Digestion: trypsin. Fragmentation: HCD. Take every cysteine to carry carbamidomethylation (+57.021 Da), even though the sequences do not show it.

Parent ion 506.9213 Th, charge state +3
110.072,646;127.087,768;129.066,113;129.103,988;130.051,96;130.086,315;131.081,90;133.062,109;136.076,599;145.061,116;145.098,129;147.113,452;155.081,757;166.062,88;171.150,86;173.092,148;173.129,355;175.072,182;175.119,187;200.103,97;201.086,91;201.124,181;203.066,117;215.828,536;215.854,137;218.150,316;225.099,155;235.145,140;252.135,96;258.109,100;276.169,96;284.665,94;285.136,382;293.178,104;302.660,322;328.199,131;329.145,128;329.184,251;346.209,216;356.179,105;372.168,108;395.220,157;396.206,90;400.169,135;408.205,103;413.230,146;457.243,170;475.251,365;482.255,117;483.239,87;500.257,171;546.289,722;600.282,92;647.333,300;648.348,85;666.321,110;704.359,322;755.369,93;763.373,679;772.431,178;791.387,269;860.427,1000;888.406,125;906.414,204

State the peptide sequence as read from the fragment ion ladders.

Charge 3+ and m/z 506.9213 put the neutral mass of the precursor at 1517.742 Da.

Starting from water plus a proton (19.018), the y series reads from the C-terminus:
y1 147.113: +128.095 = K
y2 218.150: +71.037 = A
y3 346.209: +128.059 = Q
y4 475.251: +129.042 = E
y5 546.289: +71.038 = A
y6 647.333: +101.044 = T
y7 704.359: +57.026 = G
y8 791.387: +87.028 = S
y9 906.414: +115.027 = D
What is left from the last y ion to MH+: 612.34 = an unassigned stretch

Beginning at a proton (1.007), read the b ions from the N-terminus:
b2 276.169: +275.162 = a gap that may be F + K (this step gives no order)
b3 413.230: +137.061 = H
b4 500.257: +87.027 = S

b 500.257 plus y 906.414 differs from the neutral mass plus two protons by 113.09 = L/I

Putting the steps together: {275.162}HSLDSGTAEQAK. This is not a full sequence. L is written for L/I.

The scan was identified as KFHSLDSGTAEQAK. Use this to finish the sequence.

KF accounts for the 275.162 gap (calc. 275.163).
Total: 1517.747 Da calculated, 1517.742 Da from the precursor.

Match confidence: 99%
Peak assignments: 110.072 imm. H, 129.103 y1-H2O, 130.086 y1-NH3, 147.113 y1, 201.124 y2-NH3, 218.150 y2, 276.169 b2, 328.199 y3-H2O, 329.145 int(AEQ), 329.184 y3-NH3, 346.209 y3, 356.179 b6-NH3++, 372.168 int(FHS), 395.220 b3-H2O, 408.205 b7++, 413.230 b3, 457.243 y4-H2O, 475.251 y4, 482.255 b4-H2O, 483.239 b4-NH3, 500.257 b4, 546.289 y5, 647.333 y6, 704.359 y7, 791.387 y8, 888.406 y9-H2O, 906.414 y9
Likely co-fragmented peptide: GPPPPSSGYR [z=2] - 155.081 b2, 175.119 y1, 252.135 b3, 666.321 y6, 763.373 y7, 860.427 y8